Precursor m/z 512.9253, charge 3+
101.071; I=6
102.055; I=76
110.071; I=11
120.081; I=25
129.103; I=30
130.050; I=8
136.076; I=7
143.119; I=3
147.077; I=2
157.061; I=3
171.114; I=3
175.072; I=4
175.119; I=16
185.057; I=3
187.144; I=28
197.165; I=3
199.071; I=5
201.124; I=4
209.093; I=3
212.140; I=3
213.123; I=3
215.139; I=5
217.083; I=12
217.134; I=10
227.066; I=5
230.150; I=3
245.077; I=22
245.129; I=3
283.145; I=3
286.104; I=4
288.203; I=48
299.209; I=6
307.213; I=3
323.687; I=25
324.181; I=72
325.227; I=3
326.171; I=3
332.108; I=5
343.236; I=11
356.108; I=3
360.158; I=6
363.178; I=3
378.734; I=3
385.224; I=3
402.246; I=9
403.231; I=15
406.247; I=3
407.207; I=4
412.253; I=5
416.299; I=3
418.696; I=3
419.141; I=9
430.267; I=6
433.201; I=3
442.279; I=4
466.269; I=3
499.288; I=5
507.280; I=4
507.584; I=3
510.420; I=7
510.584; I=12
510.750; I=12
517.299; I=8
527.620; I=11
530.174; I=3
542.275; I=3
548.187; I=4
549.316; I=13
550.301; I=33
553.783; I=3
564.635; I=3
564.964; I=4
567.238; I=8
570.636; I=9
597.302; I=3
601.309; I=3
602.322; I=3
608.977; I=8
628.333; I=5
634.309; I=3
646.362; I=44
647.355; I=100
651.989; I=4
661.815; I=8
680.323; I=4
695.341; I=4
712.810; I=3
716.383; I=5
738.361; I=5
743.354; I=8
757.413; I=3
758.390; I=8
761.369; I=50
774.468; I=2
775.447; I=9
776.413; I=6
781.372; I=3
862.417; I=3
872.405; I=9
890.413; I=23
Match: KTISSEDEPFN(+0.98)LR (probable)
PTMs: deamidation on N11
Chemical formula: C66H105N17O25
Monoisotopic mass: 1535.7468 Da
Precursor error: +4.8 ppm
Matched intensity: 63%
Cleavages seen: 10 of 12
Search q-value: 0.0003
Measured neutral mass: 1535.754 Da
Residues whose order the peaks leave open: K1-T2, E6-D7
Ions assigned:
102.055 imm E
120.081 imm F
147.077 int. SS-CO
157.061 int. SS-H2O
175.072 int. SS
175.119 y1
187.144 int. TI-CO
199.071 int. SE-H2O
201.124 int. IS
212.140 b2-H2O
213.123 b2-NH3
215.139 int. TI
217.083 int. SE
217.134 int. PF-CO
227.066 int. ED-H2O
230.150 b2
245.077 int. ED
245.129 int. PF
288.203 y2
324.181 y5++
325.227 b3-H2O
332.108 int. SED
343.236 b3
360.158 int. PFN(+0.98)
403.231 y3
412.253 b4-H2O
419.141 int. SSED
430.267 b4
499.288 b5-H2O
517.299 b5
550.301 y4
628.333 b6-H2O
647.355 y5
743.354 b7-H2O
758.390 y6-H2O
761.369 b7
862.417 a8
872.405 b8-H2O
890.413 b8

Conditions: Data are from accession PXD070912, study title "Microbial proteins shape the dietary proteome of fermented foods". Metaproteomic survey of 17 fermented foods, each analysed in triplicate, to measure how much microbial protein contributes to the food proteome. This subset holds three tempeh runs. Bead-beating lysis in 5% SDS, S-Trap digestion with trypsin, 1 µg peptides on 75 cm PepMap C18 nanoLC, 140 min gradient, Orbitrap Exploris 480 DDA top-15. The sample: material: tempeh; extract: SDS lysate, S-Trap tryptic peptides. Enzymatic digestion was performed using trypsin. The spectra come from Orbitrap Exploris 480, and fragmentation was by HCD.